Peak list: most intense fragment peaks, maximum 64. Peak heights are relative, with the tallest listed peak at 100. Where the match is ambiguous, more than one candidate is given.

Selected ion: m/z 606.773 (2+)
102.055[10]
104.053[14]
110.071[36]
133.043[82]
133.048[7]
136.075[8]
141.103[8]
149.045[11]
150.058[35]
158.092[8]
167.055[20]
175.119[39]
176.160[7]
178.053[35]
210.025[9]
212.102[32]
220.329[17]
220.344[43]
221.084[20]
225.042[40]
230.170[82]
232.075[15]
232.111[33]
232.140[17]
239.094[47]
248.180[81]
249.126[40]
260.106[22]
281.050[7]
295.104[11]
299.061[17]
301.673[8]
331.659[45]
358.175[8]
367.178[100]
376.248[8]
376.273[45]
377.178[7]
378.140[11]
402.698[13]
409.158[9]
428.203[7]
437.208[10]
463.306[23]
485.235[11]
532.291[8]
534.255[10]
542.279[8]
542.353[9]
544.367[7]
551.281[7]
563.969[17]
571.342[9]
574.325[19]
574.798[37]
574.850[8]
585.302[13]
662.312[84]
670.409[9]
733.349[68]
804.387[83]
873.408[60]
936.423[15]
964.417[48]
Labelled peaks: b4 at 662.312, b6 at 804.387, cleaved tag at 230.170, immonium C(cam) at 133.043, b5 at 733.349, b7 at 964.417, y2 at 249.126, y1 at 150.058, a7 at 936.423, immonium M at 104.053, b3 at 534.255, y3 at 409.158
Interpretation: (tmt)-C(cam)SGQAAC(cam)VM (almost certain, 99%)
Mods: a TMT 6/10/11-plex tag on the N-terminus, carbamidomethylation on C1 and carbamidomethylation on C7
Explained intensity: 34%
Backbone bonds with an ion: 6 of 8
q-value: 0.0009
Precursor neutral mass: 1211.531 Da
Cleavage: one end was not made by the enzyme
Stretches of unproven order: C1-G3

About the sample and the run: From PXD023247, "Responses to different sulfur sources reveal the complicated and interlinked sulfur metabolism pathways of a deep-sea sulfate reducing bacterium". The origin of the sample is Oceanidesulfovibrio marinus. Conditions of this sample: run type: fraction series; strain: CS1; material: cells. Proteolysis: trypsin. Fragment spectra were generated by HCD and measured on Q Exactive Plus.